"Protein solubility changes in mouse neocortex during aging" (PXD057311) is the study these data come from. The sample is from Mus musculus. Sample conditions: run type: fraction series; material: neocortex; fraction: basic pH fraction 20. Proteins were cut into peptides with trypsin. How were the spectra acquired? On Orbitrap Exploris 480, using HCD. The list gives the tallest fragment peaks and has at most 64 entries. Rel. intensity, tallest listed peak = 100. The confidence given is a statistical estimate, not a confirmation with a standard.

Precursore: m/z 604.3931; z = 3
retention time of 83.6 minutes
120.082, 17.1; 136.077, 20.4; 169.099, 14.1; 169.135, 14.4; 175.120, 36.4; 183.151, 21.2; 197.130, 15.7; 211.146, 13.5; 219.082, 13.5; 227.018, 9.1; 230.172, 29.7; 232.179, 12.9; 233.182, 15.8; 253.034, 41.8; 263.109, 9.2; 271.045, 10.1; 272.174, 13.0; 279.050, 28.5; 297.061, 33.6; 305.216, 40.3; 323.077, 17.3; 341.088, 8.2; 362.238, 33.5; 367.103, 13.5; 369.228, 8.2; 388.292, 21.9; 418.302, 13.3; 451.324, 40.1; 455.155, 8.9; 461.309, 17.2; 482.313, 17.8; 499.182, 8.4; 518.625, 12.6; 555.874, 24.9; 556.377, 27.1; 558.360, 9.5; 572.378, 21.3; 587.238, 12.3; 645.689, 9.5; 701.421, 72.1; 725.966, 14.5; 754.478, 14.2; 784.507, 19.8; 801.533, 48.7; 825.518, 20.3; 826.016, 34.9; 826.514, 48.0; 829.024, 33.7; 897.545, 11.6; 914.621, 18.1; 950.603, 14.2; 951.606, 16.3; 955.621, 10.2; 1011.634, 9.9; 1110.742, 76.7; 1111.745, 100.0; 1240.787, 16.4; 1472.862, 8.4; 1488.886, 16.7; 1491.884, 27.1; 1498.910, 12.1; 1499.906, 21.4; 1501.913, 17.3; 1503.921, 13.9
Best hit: [TMTpro]-GPLEPVLPK[TMTpro]PR
Reliability: near certain, 99%
Close rivals: none close
Chemical formula: C72[13C]14H145N17[15N]4O20; Precursor mass error: +13.7 ppm; Bonds covered: 7 of 10; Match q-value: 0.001; Precursor neutral mass: 1810.157 Da; Order taken from the database: P2-L3, P5-V6, P8-K9
Matched peaks: [(1111.75, "y7 iso1"), (1110.74, "y7"), (701.42, "b4"), (801.53, "y4"), (305.22, "intact tag"), (175.12, "y1"), (362.24, "b1"), (556.38, "y7^2 iso1"), (555.87, "y7^2"), (572.38, "b3"), (784.51, "y4-NH3"), (914.62, "y5"), (272.17, "y2"), (897.55, "b6")]